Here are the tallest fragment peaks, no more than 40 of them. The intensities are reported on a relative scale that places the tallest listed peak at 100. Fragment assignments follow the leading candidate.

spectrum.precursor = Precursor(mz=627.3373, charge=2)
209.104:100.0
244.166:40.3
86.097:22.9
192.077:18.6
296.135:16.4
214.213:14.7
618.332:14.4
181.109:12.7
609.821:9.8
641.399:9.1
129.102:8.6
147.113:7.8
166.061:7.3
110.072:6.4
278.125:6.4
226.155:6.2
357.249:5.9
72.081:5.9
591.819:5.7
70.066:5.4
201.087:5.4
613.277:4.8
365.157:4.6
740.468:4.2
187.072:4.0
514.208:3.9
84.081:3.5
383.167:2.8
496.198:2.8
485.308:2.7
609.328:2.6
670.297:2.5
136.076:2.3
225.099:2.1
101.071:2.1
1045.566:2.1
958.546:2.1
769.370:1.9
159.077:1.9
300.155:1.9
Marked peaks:
- y1, 147.113
- y2, 244.166
- y3, 357.249
- y4, 485.308
- y6, 641.399
- y7, 740.468
- y9, 958.546
- y10, 1045.566
- y11++, 591.819
- b2, 209.104
- b3, 296.135
- b4, 383.167
- b5, 514.208
- b6, 613.277
- b7, 670.297
- b8, 769.370
- y1-H2O, 129.102
- y2-H2O, 226.155
- b3-H2O, 278.125
- b4-H2O, 365.157
- b5-H2O, 496.198
- a2, 181.109
- parent-H2O++, 618.332
- internal HS, 225.099
- imm(P), 70.066
- imm(V), 72.081
- imm(K-NH3), 84.081
- imm(L/I), 86.097
- imm(Q), 101.071
- imm(H), 110.072
Candidate sequences:
1. AHSSMVGVQLPK (confident)
Elemental formula: C54H92N16O16S; Precursor mass error: +0.2 ppm; Cleavages seen: 11 of 11; From protein: Phosphoglycerate kinase (CNAG_03358, J9VQN8); Location: 171-182; Protein's organism: Cryptococcus neoformans; Residues whose order the peaks leave open: none

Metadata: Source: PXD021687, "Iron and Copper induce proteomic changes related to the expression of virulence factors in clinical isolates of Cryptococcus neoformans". The sample originates from Cryptococcus neoformans VNI. The study asks how combined iron and copper exposure changes the cytoplasmic proteome of two clinical isolates of Cryptococcus neoformans var. grubii VNI with high and low pathogenicity. Each isolate was grown in minimal medium with or without 50 µM iron plus 500 µM copper, in four biological replicates, and the conditions were compared by label-free quantitative proteomics. The sample: strain: clinical isolate 2807 (VNI); material: cytoplasmic protein extract of yeast cells; medium: minimal medium. Enzyme used for proteolysis: trypsin. The instrument in this experiment was Q Exactive HF.